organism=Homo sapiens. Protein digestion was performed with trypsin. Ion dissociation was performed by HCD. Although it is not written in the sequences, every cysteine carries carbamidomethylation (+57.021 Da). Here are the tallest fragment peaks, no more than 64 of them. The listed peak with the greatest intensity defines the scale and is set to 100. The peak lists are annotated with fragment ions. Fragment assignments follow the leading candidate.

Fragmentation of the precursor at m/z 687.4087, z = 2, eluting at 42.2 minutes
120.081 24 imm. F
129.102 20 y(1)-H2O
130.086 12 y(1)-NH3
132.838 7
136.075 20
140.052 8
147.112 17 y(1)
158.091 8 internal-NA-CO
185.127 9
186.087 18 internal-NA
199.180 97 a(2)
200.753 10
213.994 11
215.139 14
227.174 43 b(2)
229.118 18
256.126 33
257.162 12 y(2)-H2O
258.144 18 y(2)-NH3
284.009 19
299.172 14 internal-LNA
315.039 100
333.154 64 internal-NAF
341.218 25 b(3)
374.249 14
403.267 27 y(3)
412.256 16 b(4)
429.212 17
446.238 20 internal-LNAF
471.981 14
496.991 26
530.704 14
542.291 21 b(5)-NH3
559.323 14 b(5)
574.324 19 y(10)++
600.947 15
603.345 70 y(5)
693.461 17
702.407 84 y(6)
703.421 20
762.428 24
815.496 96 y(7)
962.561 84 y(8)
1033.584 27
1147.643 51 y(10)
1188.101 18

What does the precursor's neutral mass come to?
The expression (m/z − 1.00728) × 2 evaluates to 1372.803 Da.

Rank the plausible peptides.
LLNAFIVAEKQK (99%)

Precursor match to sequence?
Using the theoretical m/z of 687.4112, one obtains an error of -3.6 ppm.

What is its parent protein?
Centromere protein L (CENPL, Q8N0S6), residues 94 to 105.